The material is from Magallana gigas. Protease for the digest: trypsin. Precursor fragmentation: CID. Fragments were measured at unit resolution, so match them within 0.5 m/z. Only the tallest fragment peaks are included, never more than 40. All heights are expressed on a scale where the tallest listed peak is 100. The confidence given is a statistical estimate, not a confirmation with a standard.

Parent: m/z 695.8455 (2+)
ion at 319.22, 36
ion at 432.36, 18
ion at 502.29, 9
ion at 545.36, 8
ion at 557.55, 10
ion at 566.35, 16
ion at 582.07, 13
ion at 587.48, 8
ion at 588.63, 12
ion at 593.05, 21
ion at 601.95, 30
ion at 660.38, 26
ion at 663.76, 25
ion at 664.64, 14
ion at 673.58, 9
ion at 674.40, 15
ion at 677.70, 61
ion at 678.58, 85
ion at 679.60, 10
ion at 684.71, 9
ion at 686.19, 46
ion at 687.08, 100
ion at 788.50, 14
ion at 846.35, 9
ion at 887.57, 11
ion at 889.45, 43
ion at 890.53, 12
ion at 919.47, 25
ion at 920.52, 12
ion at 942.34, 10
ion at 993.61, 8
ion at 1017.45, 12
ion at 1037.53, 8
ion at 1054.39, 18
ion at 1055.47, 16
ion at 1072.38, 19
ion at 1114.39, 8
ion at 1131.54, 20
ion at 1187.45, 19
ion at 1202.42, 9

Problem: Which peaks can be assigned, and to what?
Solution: 319.22 = y3, 432.36 = y4, 545.36 = y5, 660.38 = y6, 788.50 = y7, 889.45 = y8, 1017.45 = y9, 1131.54 = y10, 566.35 = y10^2, 1202.42 = y11, 601.95 = y11^2, 502.29 = b5, 846.35 = b8, 1072.38 = b10, 1187.45 = b11, 1114.39 = y10-17, 942.34 = b9-17, 1054.39 = b10-18, 687.08 = precursor-18^2, 890.53 = y8 isotope

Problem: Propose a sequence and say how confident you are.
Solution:
1) TSANQTQDLIDGK, probability 99%